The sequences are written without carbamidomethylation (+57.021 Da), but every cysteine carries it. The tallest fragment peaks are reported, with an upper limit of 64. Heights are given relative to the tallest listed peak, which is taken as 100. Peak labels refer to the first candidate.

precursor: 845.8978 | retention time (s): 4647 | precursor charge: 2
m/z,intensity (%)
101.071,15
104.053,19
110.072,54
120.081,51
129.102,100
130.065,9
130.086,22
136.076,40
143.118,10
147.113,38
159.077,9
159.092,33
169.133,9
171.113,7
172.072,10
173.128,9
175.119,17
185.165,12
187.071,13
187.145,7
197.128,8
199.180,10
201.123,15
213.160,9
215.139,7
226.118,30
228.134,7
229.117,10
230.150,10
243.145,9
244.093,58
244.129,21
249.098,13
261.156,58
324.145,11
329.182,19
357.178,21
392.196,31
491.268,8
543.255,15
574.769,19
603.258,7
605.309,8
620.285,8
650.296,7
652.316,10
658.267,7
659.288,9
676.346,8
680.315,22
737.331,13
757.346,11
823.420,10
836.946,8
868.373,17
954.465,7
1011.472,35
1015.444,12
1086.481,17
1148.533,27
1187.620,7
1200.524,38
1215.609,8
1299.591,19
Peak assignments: {"immonium M": 104.053, "immonium H": 110.072, "immonium F": 120.081, "y1-H2O": 129.102, "y1-NH3": 130.086, "internal GL-CO": 143.118, "y1": 147.113, "a2": 159.077, "immonium W": 159.092, "internal GL": 171.113, "b2": 187.071, "y2-H2O": 243.145, "b3": 244.093, "y2-NH3": 244.129, "y2": 261.156, "internal WH": 324.145, "a4": 329.182, "b4": 357.178, "y3": 392.196, "y4": 491.268, "b5": 543.255, "y10++": 574.769, "y5": 605.309, "b12++": 650.296, "a6": 652.316, "y11-NH3++": 659.288, "y6": 676.346, "b6": 680.315, "b7": 737.331, "y7": 823.420, "b8": 868.373, "y9": 1011.472, "b9": 1015.444, "b10": 1086.481, "y10": 1148.533, "b11": 1200.524, "b12": 1299.591}
Possible identities:
#1 DAGLWHGMFANVMNK (very high)
Modifications: none
Elemental formula: C75H111N21O20S2
Protein match: Disco-interacting protein 2 homolog B (DIP2B, Q9P265)
Position in protein: 564-578
Observed mass: 1689.781 Da
Order taken from the database: D1-A2

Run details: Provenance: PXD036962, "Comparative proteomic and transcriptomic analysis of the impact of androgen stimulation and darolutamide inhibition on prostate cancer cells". Source species: Homo sapiens. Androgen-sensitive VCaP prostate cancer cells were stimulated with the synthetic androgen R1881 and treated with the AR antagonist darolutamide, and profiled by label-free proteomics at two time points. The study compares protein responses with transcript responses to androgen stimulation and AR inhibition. The sample: strain: VCaP; material: prostate cancer cell line. The sample was digested using trypsin. MS/MS on Q Exactive Plus, fragmentation by HCD.